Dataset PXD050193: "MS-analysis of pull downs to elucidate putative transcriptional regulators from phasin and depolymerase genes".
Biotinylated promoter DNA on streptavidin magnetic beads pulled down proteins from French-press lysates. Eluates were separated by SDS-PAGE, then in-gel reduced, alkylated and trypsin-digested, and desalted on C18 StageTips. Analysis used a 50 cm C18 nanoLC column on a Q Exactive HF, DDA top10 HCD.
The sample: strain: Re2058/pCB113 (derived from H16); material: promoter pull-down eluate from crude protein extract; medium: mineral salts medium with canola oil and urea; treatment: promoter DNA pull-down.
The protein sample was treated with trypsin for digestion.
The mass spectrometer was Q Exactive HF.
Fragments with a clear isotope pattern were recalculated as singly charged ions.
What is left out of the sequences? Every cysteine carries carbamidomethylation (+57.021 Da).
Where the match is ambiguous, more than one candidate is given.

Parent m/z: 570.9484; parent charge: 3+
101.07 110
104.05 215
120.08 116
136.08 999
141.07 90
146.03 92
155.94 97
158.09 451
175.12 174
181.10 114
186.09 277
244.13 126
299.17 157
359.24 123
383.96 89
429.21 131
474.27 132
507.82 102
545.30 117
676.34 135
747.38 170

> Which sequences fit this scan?
NAITAAMYQAMADALR
P(correct): 99%

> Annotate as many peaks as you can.
136.08 is imm. Y, 158.09 is a2, 186.09 is b2, 104.05 is imm. M, 175.12 is y1, 747.38 is y7, 299.17 is b3, 676.34 is y6, 474.27 is y4, 244.13 is internal-TAA, 359.24 is y3, 545.30 is y5, 101.07 is imm. Q

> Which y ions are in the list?
y1, y3, y4, y5, y6 and y7.

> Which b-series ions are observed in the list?
b2 and b3.

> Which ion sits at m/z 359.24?
It is y3 at m/z 359.24: the last 3 residues (ALR), charge 1+.